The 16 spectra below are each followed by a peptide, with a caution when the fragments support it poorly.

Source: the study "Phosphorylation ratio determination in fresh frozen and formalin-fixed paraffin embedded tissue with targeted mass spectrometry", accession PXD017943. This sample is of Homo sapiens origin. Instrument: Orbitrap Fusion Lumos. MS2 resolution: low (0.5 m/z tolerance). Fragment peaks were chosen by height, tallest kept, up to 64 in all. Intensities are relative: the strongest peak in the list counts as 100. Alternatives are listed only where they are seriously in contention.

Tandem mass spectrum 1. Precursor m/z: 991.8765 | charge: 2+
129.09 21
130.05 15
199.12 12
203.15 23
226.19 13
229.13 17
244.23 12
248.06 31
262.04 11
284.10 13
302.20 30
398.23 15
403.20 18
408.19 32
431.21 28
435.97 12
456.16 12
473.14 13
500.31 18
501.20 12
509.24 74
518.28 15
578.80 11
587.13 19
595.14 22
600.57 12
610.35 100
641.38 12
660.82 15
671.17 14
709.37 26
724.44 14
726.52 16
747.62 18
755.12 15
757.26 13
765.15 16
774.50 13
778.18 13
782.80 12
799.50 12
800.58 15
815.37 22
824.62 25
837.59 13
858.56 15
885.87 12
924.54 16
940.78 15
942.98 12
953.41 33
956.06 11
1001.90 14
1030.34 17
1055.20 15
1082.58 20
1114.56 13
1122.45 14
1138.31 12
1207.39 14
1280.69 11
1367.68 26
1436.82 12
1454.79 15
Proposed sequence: SDVESSS(+79.97)EEEDVTTC(+57.02)TK, probability 0.65; else SDVESS(+79.97)SEEEDVTTC(+57.02)TK, probability 0.30
Localization is not certain.
Organism: Homo sapiens; Precursor neutral mass: 1981.738 Da
Peaks accounted for (top candidate): 129.09: y1-H2O+ | 203.15: b2+ | 248.06: y2+ | 284.10: b3-H2O+ | 302.20: b3+ | 403.20: a4+ | 408.19: y3+ | 431.21: b4+ | 500.31: b5-H2O+ | 509.24: y4+ | 518.28: b5+ | 610.35: y5+ | 709.37: y6+ | 942.98: parent-H3PO4++ | 953.41: y8+ | 1030.34: b9+ | 1082.58: y9+ | 1367.68: y12-H3PO4+

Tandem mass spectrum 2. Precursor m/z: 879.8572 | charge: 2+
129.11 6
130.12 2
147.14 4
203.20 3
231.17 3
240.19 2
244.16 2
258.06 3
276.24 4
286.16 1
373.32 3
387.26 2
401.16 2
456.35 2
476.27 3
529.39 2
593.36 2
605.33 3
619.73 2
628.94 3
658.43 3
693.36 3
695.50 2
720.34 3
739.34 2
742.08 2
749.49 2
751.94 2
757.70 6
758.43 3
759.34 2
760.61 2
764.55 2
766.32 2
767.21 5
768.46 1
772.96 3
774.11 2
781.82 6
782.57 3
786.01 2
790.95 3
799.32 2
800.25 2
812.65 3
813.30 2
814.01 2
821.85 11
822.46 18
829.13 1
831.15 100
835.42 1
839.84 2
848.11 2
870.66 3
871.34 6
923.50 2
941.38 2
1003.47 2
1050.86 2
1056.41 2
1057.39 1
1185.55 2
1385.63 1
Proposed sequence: no confident match
Precursor neutral mass: 1757.700 Da

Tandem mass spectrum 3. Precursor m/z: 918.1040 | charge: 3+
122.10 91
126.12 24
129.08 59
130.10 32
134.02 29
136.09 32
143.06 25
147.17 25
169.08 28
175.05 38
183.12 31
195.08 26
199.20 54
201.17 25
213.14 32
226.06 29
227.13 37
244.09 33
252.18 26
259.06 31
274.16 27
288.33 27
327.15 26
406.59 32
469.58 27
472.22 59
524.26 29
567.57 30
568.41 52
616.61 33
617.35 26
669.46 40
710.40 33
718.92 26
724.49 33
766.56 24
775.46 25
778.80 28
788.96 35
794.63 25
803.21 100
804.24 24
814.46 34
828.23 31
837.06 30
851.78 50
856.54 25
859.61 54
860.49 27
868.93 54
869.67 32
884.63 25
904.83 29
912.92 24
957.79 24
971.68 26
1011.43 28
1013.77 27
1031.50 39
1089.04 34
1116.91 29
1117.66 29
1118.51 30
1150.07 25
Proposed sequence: not identified
Precursor neutral mass: 2751.290 Da

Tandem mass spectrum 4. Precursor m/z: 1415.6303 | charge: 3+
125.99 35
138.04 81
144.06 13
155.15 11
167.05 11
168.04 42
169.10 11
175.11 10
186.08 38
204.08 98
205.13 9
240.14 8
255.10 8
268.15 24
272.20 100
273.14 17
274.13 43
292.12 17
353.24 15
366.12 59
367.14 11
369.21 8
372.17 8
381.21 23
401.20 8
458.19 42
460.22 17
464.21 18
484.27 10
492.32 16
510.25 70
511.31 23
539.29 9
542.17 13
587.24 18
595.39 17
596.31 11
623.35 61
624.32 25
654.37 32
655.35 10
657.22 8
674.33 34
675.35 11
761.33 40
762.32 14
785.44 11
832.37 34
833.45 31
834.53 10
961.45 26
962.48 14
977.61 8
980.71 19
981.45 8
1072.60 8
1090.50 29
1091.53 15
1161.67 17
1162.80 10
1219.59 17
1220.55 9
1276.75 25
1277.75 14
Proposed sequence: none found
Precursor neutral mass: 4243.869 Da

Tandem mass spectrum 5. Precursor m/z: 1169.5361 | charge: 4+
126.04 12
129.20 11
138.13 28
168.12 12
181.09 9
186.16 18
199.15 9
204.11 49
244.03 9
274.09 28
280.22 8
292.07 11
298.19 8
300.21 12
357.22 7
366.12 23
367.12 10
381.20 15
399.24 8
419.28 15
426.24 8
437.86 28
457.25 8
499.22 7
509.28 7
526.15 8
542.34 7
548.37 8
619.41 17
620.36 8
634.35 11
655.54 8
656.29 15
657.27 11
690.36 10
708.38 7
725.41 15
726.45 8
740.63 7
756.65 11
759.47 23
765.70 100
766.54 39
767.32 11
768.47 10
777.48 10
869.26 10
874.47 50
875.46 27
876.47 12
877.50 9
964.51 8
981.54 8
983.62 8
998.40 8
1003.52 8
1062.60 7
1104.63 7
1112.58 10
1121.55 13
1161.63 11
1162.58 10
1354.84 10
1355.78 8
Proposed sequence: unknown
Precursor neutral mass: 4674.115 Da

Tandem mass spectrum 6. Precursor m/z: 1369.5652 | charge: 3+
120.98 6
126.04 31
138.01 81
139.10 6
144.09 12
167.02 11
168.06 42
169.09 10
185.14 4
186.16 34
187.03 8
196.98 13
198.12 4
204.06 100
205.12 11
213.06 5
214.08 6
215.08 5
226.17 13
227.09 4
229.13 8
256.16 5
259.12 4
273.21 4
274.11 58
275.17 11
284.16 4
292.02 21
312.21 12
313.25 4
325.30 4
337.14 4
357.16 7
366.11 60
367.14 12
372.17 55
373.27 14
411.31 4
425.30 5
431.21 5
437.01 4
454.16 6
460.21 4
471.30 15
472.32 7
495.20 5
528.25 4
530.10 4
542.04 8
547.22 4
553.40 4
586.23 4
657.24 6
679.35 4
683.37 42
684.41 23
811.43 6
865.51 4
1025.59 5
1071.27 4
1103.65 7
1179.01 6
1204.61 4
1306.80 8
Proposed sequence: unknown
Precursor neutral mass: 4105.674 Da

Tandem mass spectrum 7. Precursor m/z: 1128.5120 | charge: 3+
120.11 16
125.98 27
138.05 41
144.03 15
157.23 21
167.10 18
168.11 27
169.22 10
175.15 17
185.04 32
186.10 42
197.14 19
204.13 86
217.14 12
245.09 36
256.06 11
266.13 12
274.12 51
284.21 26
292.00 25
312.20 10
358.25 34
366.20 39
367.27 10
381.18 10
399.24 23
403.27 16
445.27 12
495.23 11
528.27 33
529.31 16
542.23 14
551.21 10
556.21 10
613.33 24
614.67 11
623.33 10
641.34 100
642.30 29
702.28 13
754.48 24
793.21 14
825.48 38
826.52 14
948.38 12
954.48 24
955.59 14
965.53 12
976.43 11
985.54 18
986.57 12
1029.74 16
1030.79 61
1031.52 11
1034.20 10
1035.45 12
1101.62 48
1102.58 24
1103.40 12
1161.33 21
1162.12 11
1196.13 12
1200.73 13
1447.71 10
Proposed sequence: SPVPFLPGTS(+79.97)PSADGPDSFSC(+57.02)VFEAILESHR, probability 0.45; else SPVPFLPGTSPSADGPDS(+79.97)FSC(+57.02)VFEAILESHR, probability 0.20; else SPVPFLPGTSPS(+79.97)ADGPDSFSC(+57.02)VFEAILESHR, probability 0.15; else SPVPFLPGTSPSADGPDSFS(+79.97)C(+57.02)VFEAILESHR, probability 0.10
Localization is not certain.
Organism: Homo sapiens; Precursor neutral mass: 3382.514 Da
Peaks accounted for (top candidate): 120.11: immonium F | 167.10: b2-H2O+ | 175.15: y1+ | 185.04: b2+ | 266.13: b3-H2O+ | 284.21: b3+ | 312.20: y2+ | 381.18: b4+ | 399.24: y3+ | 528.27: y4+ or b5+ | 623.33: b6-H2O+ or y5-H2O+ | 641.34: y5+ or b6+ | 754.48: y6+ | 825.48: y7+ | 826.52: y7+ M+1 | 954.48: y8+ | 955.59: y8+ M+1 | 965.53: b10-H3PO4+ | 976.43: y17++ | 1101.62: y9+ | 1102.58: y9+ M+1 | 1161.33: y21++ | 1200.73: y10+ | 1447.71: y12+

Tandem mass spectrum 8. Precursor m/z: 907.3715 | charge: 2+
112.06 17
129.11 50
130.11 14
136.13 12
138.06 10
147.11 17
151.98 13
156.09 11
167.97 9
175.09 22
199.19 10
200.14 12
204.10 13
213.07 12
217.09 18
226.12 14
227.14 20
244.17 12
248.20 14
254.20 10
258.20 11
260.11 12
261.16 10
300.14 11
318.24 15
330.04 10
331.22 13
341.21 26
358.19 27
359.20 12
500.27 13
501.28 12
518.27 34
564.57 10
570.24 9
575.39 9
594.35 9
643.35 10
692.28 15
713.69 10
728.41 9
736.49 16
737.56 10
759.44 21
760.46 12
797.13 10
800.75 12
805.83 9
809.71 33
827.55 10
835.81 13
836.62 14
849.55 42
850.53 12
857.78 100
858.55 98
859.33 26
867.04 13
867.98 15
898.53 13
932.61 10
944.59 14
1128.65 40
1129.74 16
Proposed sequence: SETS(+79.97)SNPSSPEIC(+57.02)PNK, probability 0.50; else SETSS(+79.97)NPSSPEIC(+57.02)PNK, probability 0.45
Localization is not certain.
Organism: Homo sapiens; Precursor neutral mass: 1812.728 Da
Peaks accounted for (top candidate): 129.11: y1-H2O+ | 147.11: y1+ | 199.19: b2-H2O+ | 217.09: b2+ | 244.17: y2-NH3+ | 300.14: b3-H2O+ | 318.24: b3+ | 341.21: y3-NH3+ | 358.19: y3+ | 500.27: y4-H2O+ | 518.27: y4+ | 898.53: parent-H2O++ | 944.59: y8+ | 1128.65: y10+ | 1129.74: y10+ M+1

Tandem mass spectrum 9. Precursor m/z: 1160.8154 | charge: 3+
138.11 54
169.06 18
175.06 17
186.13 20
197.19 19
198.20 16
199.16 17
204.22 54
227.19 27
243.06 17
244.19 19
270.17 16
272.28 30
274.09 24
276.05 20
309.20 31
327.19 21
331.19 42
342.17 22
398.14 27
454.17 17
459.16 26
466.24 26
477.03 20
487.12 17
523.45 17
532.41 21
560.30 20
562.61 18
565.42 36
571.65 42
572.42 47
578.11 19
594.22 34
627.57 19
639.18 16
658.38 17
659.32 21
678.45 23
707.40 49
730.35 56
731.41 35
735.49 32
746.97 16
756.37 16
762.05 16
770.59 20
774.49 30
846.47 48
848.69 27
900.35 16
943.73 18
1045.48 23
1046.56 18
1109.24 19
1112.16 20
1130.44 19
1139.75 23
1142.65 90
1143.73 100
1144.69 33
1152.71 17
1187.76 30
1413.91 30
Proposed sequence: unidentified
Precursor neutral mass: 3479.424 Da

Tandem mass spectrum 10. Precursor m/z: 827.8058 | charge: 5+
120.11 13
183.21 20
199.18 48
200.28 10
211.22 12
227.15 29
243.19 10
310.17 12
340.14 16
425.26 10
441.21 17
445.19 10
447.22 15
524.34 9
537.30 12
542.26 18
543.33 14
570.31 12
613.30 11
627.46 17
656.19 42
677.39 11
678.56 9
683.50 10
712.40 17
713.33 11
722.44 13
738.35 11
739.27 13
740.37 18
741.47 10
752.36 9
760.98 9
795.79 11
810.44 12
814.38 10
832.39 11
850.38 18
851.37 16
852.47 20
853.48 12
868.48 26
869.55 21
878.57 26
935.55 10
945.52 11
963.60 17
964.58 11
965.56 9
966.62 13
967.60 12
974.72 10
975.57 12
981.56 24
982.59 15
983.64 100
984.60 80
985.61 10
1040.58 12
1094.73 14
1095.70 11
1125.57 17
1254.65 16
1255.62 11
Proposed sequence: none found
Precursor neutral mass: 4133.993 Da

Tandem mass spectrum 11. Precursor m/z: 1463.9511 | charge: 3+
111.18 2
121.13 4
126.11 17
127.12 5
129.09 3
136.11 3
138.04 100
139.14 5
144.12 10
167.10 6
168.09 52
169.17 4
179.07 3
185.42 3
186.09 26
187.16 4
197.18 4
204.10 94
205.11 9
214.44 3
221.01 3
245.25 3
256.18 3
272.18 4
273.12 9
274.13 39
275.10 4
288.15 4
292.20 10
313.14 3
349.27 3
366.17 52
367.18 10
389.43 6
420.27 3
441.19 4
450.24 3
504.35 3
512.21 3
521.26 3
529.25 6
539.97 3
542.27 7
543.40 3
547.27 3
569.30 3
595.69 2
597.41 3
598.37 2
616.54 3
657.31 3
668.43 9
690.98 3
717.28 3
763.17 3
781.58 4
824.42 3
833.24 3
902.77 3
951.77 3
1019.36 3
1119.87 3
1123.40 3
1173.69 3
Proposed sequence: not identified
Precursor neutral mass: 4388.831 Da

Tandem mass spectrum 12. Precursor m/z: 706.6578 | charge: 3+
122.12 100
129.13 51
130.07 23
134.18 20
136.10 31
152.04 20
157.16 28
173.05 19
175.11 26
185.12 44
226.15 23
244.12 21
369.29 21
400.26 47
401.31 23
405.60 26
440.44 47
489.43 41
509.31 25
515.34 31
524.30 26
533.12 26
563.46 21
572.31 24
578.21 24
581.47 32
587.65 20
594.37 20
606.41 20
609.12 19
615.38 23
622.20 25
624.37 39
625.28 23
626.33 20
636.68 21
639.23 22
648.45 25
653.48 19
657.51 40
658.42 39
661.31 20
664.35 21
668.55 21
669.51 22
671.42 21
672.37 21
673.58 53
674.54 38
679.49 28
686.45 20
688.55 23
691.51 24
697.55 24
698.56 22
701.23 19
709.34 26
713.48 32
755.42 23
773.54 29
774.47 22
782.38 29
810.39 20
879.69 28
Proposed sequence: M(+15.99)GPSSSPIPSPSPS(+79.97)PTDPKR, probability 0.90; else M(+15.99)GPSSSPIPSPSPSPT(+79.97)DPKR, probability 0.05
Localization is not certain.
Modified residues: oxidation on M1 and phosphorylation on S14; Bonds covered: 7 of 19; Organism: Homo sapiens; Precursor neutral mass: 2116.952 Da; Residues the ladder does not order: M1-I8, P9-S10, P11-S12, P13-S14, P15-T16, P18-K19
Peaks accounted for (top candidate): 157.16: y1-H2O+ | 175.11: y1+ | 400.26: y3+ | 489.43: y8++ | 515.34: y4+ | 581.47: y10++ | 673.58: y12++ | 713.48: y6+ | 755.42: b8-H2O+ | 782.38: y7-H3PO4+

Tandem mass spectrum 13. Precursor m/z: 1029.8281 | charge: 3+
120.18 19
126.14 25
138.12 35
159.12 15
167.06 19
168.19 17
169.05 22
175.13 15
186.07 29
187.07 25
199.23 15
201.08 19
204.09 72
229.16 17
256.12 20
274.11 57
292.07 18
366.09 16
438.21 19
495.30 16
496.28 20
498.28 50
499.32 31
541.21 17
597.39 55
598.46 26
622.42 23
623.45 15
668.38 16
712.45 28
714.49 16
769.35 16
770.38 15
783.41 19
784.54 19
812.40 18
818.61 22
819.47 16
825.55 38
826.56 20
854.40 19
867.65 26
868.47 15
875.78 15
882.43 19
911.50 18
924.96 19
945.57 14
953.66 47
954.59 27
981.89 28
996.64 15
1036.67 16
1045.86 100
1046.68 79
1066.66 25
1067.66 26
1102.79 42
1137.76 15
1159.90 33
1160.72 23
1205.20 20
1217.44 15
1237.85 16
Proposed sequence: VSSSS(+79.97)ELDLPSGDHC(+57.02)EAGLLQLDVPLLR, probability 0.45; else VSSS(+79.97)SELDLPSGDHC(+57.02)EAGLLQLDVPLLR, probability 0.25; else VSS(+79.97)SSELDLPSGDHC(+57.02)EAGLLQLDVPLLR, probability 0.20; else VS(+79.97)SSSELDLPSGDHC(+57.02)EAGLLQLDVPLLR, probability 0.05
Localization is not certain.
Organism: Homo sapiens; Precursor neutral mass: 3086.462 Da
Peaks accounted for (top candidate): 159.12: a2+ | 169.05: b2-H2O+ | 175.13: y1+ | 256.12: b3-H2O+ | 274.11: b3+ | 498.28: y4+ | 597.39: y5+ | 598.46: y5+ M+1 | 712.45: y6+ | 825.55: y7+ | 854.40: y23+++ | 867.65: y15++ | 924.96: y16++ | 953.66: y8+ or y17++ | 1036.67: y19-H2O++ | 1045.86: y19++ | 1066.66: y9+ | 1159.90: y21++

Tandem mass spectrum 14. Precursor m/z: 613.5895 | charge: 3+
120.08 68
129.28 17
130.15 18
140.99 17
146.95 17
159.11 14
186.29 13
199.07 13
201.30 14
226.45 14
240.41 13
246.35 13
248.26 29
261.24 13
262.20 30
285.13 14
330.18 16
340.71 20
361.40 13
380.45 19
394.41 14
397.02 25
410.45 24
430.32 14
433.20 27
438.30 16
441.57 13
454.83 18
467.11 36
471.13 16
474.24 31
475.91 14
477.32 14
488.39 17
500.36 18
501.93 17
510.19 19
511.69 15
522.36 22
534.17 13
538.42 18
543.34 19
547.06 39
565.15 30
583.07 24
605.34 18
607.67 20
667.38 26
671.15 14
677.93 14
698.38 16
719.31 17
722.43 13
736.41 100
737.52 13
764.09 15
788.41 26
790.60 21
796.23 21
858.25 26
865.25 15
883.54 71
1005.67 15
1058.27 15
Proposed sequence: APS(+79.97)SDEEC(+57.02)FFDLLTK, probability 0.55; else APSS(+79.97)DEEC(+57.02)FFDLLTK, probability 0.40
Localization is not certain.
Organism: Homo sapiens; Precursor neutral mass: 1837.747 Da
Peaks accounted for (top candidate): 120.08: immonium F | 130.15: y1-NH3+ | 146.95: y1+ | 248.26: y2+ | 361.40: y3+ | 474.24: y4+ | 522.36: y8++ | 543.34: b9-H2O++ | 607.67: parent-H2O+++ | 667.38: b6+ | 698.38: b7-H3PO4+ | 736.41: y6+ | 737.52: y6+ M+1 | 796.23: b7+ or b13++ | 858.25: b8-H3PO4+ | 883.54: y7+

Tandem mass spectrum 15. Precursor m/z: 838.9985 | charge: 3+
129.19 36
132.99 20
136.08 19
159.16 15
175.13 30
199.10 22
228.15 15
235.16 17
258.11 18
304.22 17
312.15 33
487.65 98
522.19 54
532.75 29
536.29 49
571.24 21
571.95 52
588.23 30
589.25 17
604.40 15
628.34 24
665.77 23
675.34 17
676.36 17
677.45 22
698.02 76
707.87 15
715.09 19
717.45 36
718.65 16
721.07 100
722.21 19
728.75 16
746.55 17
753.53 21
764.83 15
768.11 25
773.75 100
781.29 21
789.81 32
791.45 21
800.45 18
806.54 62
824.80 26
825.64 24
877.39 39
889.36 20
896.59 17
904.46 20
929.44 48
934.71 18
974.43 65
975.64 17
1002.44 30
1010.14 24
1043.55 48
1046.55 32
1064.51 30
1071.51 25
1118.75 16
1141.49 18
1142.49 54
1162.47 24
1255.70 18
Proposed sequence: SAS(+79.97)PHDVDLC(+57.02)LVS(+79.97)PC(+57.02)EFEHR, probability 0.90; else S(+79.97)ASPHDVDLC(+57.02)LVS(+79.97)PC(+57.02)EFEHR, probability 0.05
Localization is not certain.
Modified residues: phosphorylation on S3, carbamidomethylation on C10, phosphorylation on S13 and carbamidomethylation on C15; Bonds covered: 12 of 19; Organism: Homo sapiens; Precursor neutral mass: 2513.974 Da; Residues the ladder does not order: S1-A2, S3-D6, V7-D8, L11-V12, F17-E18
Peaks accounted for (top candidate): 159.16: b2+ | 175.13: y1+ | 228.15: b3-H3PO4+ | 312.15: y2+ | 487.65: y7++ | 522.19: y8-H3PO4++ | 532.75: b10-H3PO4++ | 571.24: y4-NH3+ or y8++ | 571.95: y9-H3PO4++ | 588.23: y4+ | 628.34: y10-H3PO4++ | 675.34: b6+ | 676.36: b7-H3PO4+ | 677.45: y10++ | 717.45: y5+ | 764.83: y12-H3PO4++ | 781.29: b19+++ | 806.54: parent-H3PO4+++ | 877.39: y6+ | 889.36: b8+ | 904.46: b9-H3PO4+ | 929.44: y15-H3PO4++ | 974.43: y7+ | 1002.44: b9+ | 1043.55: y8-H3PO4+ | 1064.51: b10-H3PO4+ | 1141.49: y8+ | 1142.49: y9-H3PO4+ | 1162.47: b10+

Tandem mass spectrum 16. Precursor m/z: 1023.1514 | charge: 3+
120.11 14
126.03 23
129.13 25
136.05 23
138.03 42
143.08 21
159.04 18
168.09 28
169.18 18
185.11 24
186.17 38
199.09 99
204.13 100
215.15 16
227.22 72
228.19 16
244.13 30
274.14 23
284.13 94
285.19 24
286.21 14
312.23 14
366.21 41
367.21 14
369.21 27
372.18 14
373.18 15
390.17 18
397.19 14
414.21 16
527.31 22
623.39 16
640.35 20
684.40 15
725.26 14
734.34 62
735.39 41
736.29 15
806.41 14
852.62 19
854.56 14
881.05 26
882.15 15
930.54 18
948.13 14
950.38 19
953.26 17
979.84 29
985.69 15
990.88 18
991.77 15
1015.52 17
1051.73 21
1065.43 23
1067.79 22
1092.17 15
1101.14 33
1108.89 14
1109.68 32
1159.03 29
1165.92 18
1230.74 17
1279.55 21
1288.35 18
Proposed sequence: LLGLNELDDLLGKESPS(+79.97)KDSEPSC(+57.02)WGK, probability 0.50; else LLGLNELDDLLGKES(+79.97)PSKDSEPSC(+57.02)WGK, probability 0.50
Localization is not certain.
Organism: Homo sapiens; Precursor neutral mass: 3066.432 Da
Peaks accounted for (top candidate): 129.13: y1-H2O+ | 159.04: immonium W | 186.17: y2-H2O+ | 199.09: a2+ | 204.13: y2+ | 227.22: b2+ | 284.13: b3+ | 372.18: y3-H2O+ | 373.18: y3-NH3+ | 390.17: y3+ | 397.19: b4+ | 640.35: b6+ | 734.34: y6+ | 806.41: b15++ | 852.62: y15-H3PO4++ | 854.56: b16++ | 881.05: y16-H3PO4++ | 950.38: y8+ | 953.26: b18-H3PO4++ | 990.88: parent-H3PO4+++ | 1051.73: y19-H3PO4++ | 1065.43: y9+ | 1279.55: y22++